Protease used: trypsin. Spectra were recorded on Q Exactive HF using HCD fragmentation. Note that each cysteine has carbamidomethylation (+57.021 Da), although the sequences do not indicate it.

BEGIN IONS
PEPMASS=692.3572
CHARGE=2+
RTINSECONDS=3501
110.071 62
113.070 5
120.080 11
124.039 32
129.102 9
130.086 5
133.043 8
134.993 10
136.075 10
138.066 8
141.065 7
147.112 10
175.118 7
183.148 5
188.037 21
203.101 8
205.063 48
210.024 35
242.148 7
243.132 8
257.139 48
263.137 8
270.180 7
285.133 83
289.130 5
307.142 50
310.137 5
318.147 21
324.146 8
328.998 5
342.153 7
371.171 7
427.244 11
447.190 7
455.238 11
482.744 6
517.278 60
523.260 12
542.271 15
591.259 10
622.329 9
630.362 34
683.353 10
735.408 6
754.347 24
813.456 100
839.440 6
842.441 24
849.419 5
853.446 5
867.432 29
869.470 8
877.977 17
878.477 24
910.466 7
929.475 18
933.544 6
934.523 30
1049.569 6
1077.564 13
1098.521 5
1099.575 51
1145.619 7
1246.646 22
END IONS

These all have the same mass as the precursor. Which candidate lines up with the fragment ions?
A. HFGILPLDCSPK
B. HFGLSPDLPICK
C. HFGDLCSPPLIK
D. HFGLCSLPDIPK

Option: B; peptide: HFGLSPDLPICK. b and y ions matched: 7 for A, 16 for B, 5 for C and 7 for D.

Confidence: very strong, 99%
Peak identities: 110.071 (imm(H)) | 120.080 (imm(F)) | 129.102 (y1-18) | 130.086 (y1-17) | 133.043 (imm(C(cam))) | 147.112 (y1) | 257.139 (a2) | 285.133 (b2) | 289.130 (y2-18) | 307.142 (y2) | 324.146 (b3-18) | 342.153 (b3) | 371.171 (int(PIC)) | 427.244 (a4) | 455.238 (b4) | 482.744 (b9(2+)) | 517.278 (y4) | 542.271 (b5) | 630.362 (y5) | 683.353 (precursor-18(2+)) | 754.347 (b7) | 839.440 (a8) | 842.441 (y7) | 849.419 (b8-18) | 867.432 (b8) | 929.475 (y8) | 1049.569 (a10) | 1077.564 (b10) | 1099.575 (y10) | 1246.646 (y11)